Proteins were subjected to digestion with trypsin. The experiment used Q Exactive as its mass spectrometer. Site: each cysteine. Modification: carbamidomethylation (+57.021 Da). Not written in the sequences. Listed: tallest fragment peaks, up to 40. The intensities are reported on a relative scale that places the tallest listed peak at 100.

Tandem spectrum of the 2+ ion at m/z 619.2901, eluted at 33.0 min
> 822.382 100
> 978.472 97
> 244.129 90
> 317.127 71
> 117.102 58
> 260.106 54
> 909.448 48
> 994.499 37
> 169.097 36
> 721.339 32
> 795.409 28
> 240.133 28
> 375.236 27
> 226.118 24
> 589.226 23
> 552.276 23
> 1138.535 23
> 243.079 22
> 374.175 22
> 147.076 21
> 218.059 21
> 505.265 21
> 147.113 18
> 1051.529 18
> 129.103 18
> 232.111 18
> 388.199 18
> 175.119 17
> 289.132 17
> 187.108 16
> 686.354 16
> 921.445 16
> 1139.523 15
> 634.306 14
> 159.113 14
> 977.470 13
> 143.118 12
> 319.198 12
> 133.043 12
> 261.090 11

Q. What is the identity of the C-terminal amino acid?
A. K, that is, lysine.

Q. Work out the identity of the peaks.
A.
y1-H2O	129.103
imm. C(cam)	133.043
y1	147.113
a2	232.111
b2	260.106
a3	289.132
b3	317.127
y3	319.198
y5	505.265
y6	634.306
y7	721.339
y8	822.382
y9	921.445
y10	978.472

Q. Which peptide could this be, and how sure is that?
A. VCGVTSEGETAK
Assignment confidence: 99%
Likely also present: VSAANSRPPNPQ, 2+, precursor 619.32. Ions: y1 147.076, b2 187.108, y2 244.129, y5 552.276, b7 686.354, y7 795.409, y8 909.448, y10 1051.529